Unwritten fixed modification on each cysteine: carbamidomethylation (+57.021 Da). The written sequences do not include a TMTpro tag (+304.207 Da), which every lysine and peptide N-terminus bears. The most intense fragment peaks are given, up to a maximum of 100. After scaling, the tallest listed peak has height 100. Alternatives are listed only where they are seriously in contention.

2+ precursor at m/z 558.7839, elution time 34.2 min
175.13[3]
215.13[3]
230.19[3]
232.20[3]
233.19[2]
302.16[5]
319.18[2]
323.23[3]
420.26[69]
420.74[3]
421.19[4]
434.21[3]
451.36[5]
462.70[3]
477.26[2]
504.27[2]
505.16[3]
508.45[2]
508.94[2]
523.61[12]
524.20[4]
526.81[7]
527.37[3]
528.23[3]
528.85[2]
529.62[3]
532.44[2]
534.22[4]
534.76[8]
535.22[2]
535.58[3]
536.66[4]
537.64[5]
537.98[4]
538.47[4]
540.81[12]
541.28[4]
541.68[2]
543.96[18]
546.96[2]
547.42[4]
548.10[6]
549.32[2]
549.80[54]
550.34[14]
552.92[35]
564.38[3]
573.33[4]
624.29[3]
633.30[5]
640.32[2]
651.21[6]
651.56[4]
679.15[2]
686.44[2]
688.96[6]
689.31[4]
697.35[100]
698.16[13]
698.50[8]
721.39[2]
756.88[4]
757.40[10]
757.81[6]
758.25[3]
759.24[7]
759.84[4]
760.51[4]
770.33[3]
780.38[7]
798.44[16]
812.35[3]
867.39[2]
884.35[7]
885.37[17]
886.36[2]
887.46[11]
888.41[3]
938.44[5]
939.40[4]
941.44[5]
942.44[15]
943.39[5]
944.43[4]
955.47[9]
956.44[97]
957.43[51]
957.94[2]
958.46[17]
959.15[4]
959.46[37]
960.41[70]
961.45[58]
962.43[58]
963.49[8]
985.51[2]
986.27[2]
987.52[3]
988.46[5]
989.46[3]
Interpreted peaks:
- y1 +R, 175.13
- y2 +G, 232.20
- y3 +S, 319.18
- y6 +SSF, 640.32
- y7 +G, 697.35
- b1 +D, 420.26
- b2 +G, 477.26
- b3 +S, 564.38
- b5 +SF, 798.44
- b6 +S, 885.37
- b7 +G, 942.44
- y2-17, 215.13
- y3-17, 302.16
- b4-18, 633.30
- b5-18, 780.38
- b6-18, 867.39
- p-18^2, 549.80
- y7 M+1, 698.16
- b6 M+1, 886.36
- b7 M+1, 943.39
Sequences that fit:
1) DGSSFSGR [very high, 99%]
PTMs: only the fixed ones; Molecular formula: C40[13C]7H74N12[15N]2O17; Precursor mass error: +0.0 ppm; Share of listed intensity explained: 30%; Precursor neutral mass: 1115.553 Da; Residues the ladder does not order: S4-F5

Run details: Source organism: Homo sapiens. OOPS (AGPC phase partition) interfaces and inputs solubilised in RapiGest, reduced, alkylated, trypsin digested, TMTpro labelled, high-pH reverse-phase fractionated; nano-LC C18 on Orbitrap Eclipse, DDA with TMT MS2/MS3. Protein digestion was performed with trypsin. Fragmentation technique: CID. Fragment masses are of low resolution, good to about 0.5 m/z.